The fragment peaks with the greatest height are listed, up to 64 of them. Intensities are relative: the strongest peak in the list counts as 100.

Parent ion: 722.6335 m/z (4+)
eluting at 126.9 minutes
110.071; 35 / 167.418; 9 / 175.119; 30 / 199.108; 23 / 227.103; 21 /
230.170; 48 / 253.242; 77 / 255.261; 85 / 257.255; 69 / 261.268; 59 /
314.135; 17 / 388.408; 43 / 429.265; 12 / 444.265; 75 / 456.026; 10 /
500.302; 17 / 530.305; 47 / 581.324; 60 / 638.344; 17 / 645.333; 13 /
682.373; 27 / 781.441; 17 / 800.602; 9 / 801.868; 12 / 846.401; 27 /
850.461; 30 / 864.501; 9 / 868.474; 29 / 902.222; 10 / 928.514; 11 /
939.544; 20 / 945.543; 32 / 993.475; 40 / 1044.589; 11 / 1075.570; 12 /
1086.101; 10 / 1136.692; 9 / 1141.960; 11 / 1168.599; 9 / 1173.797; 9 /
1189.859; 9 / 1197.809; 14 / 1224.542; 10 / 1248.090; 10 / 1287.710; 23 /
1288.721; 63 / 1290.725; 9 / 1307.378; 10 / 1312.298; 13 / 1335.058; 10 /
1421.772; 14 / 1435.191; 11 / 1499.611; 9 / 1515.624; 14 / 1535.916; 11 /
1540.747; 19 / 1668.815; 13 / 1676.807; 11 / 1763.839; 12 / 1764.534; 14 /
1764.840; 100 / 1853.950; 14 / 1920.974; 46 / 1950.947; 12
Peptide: [TMT6plex]-VDHTVSVPESWAK[TMT6plex]FSNDNIQR (0.99)
Bond coverage: 12 of 20 | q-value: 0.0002 | Taxon: Mytilus galloprovincialis | Measured neutral mass: 2886.505 Da
Peak assignments: 175.119 y1 | 530.305 y4 | 645.333 y5 | 846.401 y7 | 993.475 y8 | 1421.772 y10 | 1920.974 y14 | 444.265 b2 | 581.324 b3 | 682.373 b4 | 781.441 b5 | 868.474 b6 | 850.461 b6-H2O | 314.135 int. PES | 928.514 int. PESWAK[TMT6plex] | 110.071 H immonium | 230.170 whole tag

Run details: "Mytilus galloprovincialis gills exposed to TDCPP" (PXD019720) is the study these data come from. Biological source: Mytilus galloprovincialis. Recorded for this sample: run type: fraction series; material: gills; mixed conditions: control, solvent control (acetone) and TDCPP 10 µg/L at 7 and 28 days; extract: high pH reversed-phase peptide fraction; fraction: fraction 7. enzyme=trypsin. The measurements were made on LTQ Orbitrap Elite.